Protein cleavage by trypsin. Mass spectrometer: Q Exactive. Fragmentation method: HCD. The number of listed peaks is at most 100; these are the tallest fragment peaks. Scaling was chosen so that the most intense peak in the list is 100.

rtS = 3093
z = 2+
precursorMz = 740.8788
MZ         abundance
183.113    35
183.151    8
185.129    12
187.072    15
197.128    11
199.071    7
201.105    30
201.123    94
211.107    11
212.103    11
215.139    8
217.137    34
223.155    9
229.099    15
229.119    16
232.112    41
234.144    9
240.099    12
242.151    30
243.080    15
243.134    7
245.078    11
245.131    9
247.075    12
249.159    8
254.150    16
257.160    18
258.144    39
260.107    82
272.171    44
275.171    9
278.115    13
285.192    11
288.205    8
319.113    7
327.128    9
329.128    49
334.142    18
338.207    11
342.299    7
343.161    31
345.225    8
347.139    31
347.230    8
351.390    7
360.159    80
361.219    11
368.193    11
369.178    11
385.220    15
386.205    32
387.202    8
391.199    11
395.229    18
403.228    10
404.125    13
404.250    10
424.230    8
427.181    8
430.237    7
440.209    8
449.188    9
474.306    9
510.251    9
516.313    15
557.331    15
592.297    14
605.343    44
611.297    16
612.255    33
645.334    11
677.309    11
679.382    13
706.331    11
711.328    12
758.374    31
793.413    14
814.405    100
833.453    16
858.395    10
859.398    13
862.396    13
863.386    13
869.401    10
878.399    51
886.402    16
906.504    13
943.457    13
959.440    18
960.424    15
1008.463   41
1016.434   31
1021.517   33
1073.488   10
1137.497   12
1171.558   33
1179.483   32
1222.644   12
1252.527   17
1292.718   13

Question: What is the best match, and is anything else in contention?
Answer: MQSIDLNYLQQK
Estimated confidence: 99%

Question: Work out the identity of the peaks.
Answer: [(232.112, "a(2)"), (243.080, "b(2)-NH3"), (257.160, "y(2)-H2O"), (258.144, "y(2)-NH3"), (260.107, "b(2)"), (275.171, "y(2)"), (329.128, "b(3)-H2O"), (343.161, "DLN internal"), (347.139, "b(3)"), (385.220, "y(3)-H2O"), (386.205, "y(3)-NH3"), (391.199, "LNY internal"), (403.228, "y(3)"), (516.313, "y(4)"), (679.382, "y(5)"), (793.413, "y(6)"), (906.504, "y(7)"), (1021.517, "y(8)")]

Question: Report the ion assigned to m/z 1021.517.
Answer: The ion at m/z 1021.517 is y(8), corresponding to the last 8 residues (DLNYLQQK), charge 1+.

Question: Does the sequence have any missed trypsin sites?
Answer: Missed cleavages: none.

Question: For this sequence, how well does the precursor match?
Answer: The m/z calculates to 740.8769, so the error is +2.6 ppm.